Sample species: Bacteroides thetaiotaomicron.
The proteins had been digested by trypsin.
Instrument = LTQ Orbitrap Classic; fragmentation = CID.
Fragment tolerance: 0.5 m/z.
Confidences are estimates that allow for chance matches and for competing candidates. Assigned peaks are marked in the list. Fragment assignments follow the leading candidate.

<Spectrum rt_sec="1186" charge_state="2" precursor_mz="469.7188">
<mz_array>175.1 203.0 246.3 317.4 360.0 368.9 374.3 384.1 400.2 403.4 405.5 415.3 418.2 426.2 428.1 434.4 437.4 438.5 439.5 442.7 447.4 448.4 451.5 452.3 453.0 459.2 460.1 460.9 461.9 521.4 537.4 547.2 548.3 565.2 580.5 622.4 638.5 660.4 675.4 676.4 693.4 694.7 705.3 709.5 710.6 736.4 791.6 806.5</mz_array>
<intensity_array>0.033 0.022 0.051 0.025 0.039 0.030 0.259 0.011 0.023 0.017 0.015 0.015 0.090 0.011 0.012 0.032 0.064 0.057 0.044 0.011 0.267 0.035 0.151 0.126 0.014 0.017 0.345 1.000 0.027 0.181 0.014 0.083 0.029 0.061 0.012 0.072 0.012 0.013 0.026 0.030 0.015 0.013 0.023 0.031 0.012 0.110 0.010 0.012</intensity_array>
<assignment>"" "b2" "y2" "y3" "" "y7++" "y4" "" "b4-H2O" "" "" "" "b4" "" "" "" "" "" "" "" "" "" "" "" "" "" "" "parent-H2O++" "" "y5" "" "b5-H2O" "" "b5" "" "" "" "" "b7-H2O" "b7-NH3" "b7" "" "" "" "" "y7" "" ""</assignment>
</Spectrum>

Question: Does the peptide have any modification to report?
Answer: No.

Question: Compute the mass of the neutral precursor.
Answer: It comes to 937.423 Da, via (m/z − 1.00728) × 2.

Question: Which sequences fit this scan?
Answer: SDNTFGAAR
How sure: 0.99
Other possibilities: -